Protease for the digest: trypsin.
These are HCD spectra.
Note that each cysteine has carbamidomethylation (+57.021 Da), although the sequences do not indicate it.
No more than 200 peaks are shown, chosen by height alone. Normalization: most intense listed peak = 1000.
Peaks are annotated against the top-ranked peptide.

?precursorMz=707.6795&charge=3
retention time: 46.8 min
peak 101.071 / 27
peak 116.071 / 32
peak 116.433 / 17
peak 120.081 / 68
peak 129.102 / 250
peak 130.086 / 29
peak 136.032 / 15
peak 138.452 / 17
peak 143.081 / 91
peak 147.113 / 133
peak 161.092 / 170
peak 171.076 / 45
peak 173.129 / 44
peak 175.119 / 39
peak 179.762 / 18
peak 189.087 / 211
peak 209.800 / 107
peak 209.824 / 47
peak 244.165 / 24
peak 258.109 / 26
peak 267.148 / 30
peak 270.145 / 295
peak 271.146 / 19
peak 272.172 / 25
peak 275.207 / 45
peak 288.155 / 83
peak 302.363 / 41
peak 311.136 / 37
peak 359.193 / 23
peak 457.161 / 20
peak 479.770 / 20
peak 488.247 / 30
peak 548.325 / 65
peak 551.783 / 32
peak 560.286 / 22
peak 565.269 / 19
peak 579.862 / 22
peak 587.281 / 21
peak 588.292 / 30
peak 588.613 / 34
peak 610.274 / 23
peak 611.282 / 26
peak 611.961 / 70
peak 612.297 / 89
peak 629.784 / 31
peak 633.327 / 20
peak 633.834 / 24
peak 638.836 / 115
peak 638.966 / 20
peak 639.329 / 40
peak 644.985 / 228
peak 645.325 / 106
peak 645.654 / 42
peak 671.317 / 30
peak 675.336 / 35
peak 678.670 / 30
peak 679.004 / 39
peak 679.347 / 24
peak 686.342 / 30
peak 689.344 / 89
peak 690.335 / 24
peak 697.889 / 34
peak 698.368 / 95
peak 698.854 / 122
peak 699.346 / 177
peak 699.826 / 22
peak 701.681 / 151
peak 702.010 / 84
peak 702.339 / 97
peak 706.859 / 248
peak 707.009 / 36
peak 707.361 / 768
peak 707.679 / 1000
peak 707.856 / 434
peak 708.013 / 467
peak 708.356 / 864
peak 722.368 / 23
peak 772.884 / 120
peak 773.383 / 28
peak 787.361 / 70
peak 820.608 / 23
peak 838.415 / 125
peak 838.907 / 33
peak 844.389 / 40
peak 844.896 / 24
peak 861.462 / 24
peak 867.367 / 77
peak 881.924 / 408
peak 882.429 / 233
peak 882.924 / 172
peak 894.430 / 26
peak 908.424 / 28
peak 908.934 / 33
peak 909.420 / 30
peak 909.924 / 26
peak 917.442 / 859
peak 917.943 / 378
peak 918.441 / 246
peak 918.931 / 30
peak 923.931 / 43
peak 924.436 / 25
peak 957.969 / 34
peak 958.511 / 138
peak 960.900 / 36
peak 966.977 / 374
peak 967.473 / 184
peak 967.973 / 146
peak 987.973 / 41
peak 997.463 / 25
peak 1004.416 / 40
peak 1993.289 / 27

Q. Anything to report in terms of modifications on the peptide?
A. No, nothing to report.

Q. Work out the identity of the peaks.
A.
101.071  Imm-Q
129.102  y1-H2O
130.086  y1-NH3
147.113  y1
161.092  a2
171.076  b2-H2O
189.087  b2
258.109  internal-QE
270.145  b3-H2O
271.146  b3-H2O isotope
275.207  y2
288.155  b3
359.193  b4
488.247  y8-NH3++
548.325  y4
551.783  y9-H2O++
565.269  b10++
611.961  y15+++
612.297  y15+++ isotope
629.784  b11++
638.836  y10++
644.985  y16+++
645.325  y16+++ isotope
645.654  y16+++ 2nd isotope
671.317  b12-H2O++
678.670  y17+++
679.004  y17+++ isotope
698.368  y11-H2O++
698.854  y11-NH3++
701.681  prec-H2O+++
702.010  prec-H2O+++ isotope
702.339  prec-H2O+++ 2nd isotope
707.679  prec+++
708.013  prec+++ isotope
772.884  y12++
773.383  y12++ isotope
787.361  b14++
838.415  y13++
867.367  b15++
881.924  y14++
882.429  y14++ isotope
882.924  y14++ 2nd isotope
908.424  y15-H2O++
917.442  y15++
917.943  y15++ isotope
918.441  y15++ 2nd isotope
923.931  b16++
924.436  b16++ isotope
957.969  y16-H2O++
966.977  y16++
967.473  y16++ isotope
967.973  y16++ 2nd isotope
987.973  b17++

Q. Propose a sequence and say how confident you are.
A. STVASMMHRQETVDCLKK
Estimated confidence: 0.99
Runners-up: none